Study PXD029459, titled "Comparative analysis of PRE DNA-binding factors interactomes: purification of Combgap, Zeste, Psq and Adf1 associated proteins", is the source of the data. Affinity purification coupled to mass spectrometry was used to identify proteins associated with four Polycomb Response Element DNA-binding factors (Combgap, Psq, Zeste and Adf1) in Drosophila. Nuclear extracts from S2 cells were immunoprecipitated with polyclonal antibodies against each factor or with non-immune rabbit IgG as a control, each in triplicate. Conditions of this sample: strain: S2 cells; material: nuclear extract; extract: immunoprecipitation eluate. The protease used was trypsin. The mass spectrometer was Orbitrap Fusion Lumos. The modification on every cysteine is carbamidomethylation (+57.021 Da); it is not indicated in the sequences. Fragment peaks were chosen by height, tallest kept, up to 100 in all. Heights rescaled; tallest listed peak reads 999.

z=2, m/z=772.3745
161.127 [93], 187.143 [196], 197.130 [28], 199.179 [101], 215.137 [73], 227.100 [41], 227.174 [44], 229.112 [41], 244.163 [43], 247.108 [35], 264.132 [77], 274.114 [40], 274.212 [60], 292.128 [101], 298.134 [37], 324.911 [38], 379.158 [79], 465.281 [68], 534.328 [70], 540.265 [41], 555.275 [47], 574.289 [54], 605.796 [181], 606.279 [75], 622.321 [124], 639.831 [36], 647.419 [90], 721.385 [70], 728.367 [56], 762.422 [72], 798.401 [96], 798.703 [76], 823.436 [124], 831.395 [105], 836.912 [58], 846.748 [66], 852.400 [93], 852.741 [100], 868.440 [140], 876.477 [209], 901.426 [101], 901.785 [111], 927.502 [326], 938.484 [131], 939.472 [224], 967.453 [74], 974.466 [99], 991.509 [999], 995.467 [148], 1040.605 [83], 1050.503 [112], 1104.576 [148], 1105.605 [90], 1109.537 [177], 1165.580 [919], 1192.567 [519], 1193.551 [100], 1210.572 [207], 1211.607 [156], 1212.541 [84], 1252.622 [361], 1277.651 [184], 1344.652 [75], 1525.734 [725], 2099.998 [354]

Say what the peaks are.
| m/z | ion |
|---|---|
| 622.321 | y5 |
| 721.385 | y6 +V |
| 868.440 | y7 +F |
| 1165.580 | y10 +PEA |
| 1252.622 | y11 +S |
| 292.128 | b2 +QY |
| 379.158 | b3 +S |
| 1050.503 | b9 |
| 574.289 | y10-H2O 2+ |
| 274.114 | b2-H2O |
| 264.132 | a2 |

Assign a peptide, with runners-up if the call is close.
  QYSPEAFVQFAEK 99%